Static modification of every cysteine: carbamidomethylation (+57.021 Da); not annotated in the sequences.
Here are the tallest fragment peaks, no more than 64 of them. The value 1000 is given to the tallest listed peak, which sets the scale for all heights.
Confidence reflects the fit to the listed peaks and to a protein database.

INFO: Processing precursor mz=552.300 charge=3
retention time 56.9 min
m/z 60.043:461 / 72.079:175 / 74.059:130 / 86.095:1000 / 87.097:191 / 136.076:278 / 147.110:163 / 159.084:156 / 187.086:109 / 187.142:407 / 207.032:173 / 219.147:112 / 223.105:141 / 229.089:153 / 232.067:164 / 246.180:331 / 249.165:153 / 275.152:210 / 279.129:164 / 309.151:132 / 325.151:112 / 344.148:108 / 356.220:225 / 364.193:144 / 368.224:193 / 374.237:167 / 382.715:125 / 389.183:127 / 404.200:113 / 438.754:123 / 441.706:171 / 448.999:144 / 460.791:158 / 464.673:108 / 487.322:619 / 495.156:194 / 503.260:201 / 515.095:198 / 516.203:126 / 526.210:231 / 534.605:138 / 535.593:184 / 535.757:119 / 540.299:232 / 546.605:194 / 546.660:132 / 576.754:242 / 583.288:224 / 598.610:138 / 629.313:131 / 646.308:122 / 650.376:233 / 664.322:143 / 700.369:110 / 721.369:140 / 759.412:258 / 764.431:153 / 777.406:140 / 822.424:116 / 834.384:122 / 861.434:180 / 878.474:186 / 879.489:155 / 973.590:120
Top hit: EKGVYSLNNYLQVK (99%)
Bonds covered: 8 of 13 | Protein match: aldehyde dehydrogenase (NAD(+)) (L484_014994, W9RMT5)
Peak identities:
147.110: y1
74.059: y1²⁺
246.180: y2
374.237: y3
487.322: y4
650.376: y5
764.431: y6
382.715: y6²⁺
878.474: y7
664.322: b6
777.406: b7
503.260: b9²⁺
861.434: y7-NH3
646.308: b6-H2O
759.412: b7-H2O
60.043: imm(S)
72.079: imm(V)
86.095: imm(L/I)
136.076: imm(Y)
87.097: imm(L/I) iso1

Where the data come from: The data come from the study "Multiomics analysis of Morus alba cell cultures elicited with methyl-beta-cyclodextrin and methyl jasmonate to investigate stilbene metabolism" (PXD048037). The sample was prepared from Morus alba. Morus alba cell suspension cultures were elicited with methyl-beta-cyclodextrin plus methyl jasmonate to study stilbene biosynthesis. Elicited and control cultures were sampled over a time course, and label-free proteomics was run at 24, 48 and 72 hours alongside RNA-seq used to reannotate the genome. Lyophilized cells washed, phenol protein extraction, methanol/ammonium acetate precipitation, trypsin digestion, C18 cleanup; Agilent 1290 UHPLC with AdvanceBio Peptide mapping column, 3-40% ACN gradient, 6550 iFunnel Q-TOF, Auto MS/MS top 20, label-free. Recorded for this sample: material: suspension culture cells; extract: total protein, phenol extraction, tryptic digest; treatment: control (unelicited); time: 24 h. Protease for the digest: trypsin. Acquisition: CID on 6550 iFunnel Q-TOF LC/MS.